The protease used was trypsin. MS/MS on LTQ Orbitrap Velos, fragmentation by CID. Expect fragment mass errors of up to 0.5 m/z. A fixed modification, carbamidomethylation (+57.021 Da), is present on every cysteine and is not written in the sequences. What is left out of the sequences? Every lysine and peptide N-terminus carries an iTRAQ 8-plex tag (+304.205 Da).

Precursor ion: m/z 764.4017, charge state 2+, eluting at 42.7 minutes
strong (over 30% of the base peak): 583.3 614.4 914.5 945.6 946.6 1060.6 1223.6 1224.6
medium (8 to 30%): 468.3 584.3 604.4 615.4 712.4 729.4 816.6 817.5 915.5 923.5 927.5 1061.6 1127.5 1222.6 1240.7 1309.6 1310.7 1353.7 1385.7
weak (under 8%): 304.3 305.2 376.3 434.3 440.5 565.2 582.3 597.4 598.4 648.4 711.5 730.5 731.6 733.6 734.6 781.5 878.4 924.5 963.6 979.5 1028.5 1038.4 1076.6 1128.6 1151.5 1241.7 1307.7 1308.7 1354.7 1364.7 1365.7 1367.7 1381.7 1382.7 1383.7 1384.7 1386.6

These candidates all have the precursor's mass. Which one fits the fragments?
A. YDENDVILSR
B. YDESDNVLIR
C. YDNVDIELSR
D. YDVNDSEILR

Candidate B: YDESDNVLIR. Matched b and y ions per candidate: 7 for A, 13 for B, 5 for C and 7 for D.

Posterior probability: 99%
Fragment ions: [(1223.6, "b8-17"), (945.6, "y8"), (614.4, "y5"), (583.3, "b2"), (1224.6, "b8-17 iso1"), (914.5, "b5"), (1060.6, "y9"), (946.6, "y8 iso1"), (468.3, "b1"), (816.6, "y7"), (615.4, "y5 iso1"), (1061.6, "y9 iso1"), (915.5, "b5 iso1"), (584.3, "b2 iso1"), (927.5, "y8-18"), (712.4, "b3"), (1222.6, "b8-18"), (1127.5, "b7"), (1240.7, "b8"), (817.5, "y7 iso1"), (1353.7, "b9"), (729.4, "y6"), (440.5, "a1"), (1028.5, "b6"), (597.4, "y5-17"), (1128.6, "b7 iso1"), (1354.7, "b9 iso1"), (1241.7, "b8 iso1"), (711.5, "y6-18"), (781.5, "b4-18")]